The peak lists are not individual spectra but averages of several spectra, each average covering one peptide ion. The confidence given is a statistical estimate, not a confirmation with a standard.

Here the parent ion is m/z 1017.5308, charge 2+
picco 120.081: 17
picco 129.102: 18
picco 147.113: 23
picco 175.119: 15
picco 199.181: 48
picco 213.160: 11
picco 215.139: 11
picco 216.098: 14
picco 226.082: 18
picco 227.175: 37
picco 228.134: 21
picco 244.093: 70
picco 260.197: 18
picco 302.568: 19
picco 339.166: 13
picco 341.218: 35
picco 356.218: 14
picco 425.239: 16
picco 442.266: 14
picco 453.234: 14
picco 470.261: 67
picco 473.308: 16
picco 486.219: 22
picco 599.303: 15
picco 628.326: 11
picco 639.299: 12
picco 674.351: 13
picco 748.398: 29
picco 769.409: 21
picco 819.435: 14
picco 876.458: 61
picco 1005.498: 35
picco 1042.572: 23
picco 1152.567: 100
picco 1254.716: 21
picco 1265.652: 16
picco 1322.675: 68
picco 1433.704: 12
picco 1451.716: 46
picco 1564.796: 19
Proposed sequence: IINELEGIFEGAGW[+31.9898]NVIK, high
Modified residues: dioxidation on W14 | Formula: C93H144N22O29 | Monoisotopic mass: 2033.0470 Da | Matched intensity: 84% | Protein match: Pyruvate dehydrogenase E1 component (aceE, P0AFG8) | Residues: 275-292 | Species: Escherichia coli | Residues whose order the peaks leave open: G13-W14, N15-V16
Fragment ions:
picco 120.081: 17 immonium F
picco 129.102: 18 y1-18
picco 147.113: 23 y1
picco 175.119: 15 n/a
picco 199.181: 48 a2
picco 213.160: 11 int VI
picco 215.139: 11 n/a
picco 216.098: 14 int NE-28
picco 226.082: 18 int NE-18
picco 227.175: 37 b2
picco 228.134: 21 int IN
picco 244.093: 70 int NE
picco 260.197: 18 y2
picco 302.568: 19 n/a
picco 339.166: 13 n/a
picco 341.218: 35 b3
picco 356.218: 14 n/a
picco 425.239: 16 n/a
picco 442.266: 14 a4
picco 453.234: 14 b4-17
picco 470.261: 67 b4
picco 473.308: 16 y4
picco 486.219: 22 int NELE
picco 599.303: 15 n/a
picco 628.326: 11 n/a
picco 639.299: 12 n/a
picco 674.351: 13 y5-17
picco 748.398: 29 y6
picco 769.409: 21 b7
picco 819.435: 14 y7
picco 876.458: 61 y8
picco 1005.498: 35 y9
picco 1042.572: 23 n/a
picco 1152.567: 100 y10
picco 1254.716: 21 n/a
picco 1265.652: 16 y11
picco 1322.675: 68 y12
picco 1433.704: 12 y13-18
picco 1451.716: 46 y13
picco 1564.796: 19 y14

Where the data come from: Source organism: Escherichia coli. Precursor fragmentation: HCD.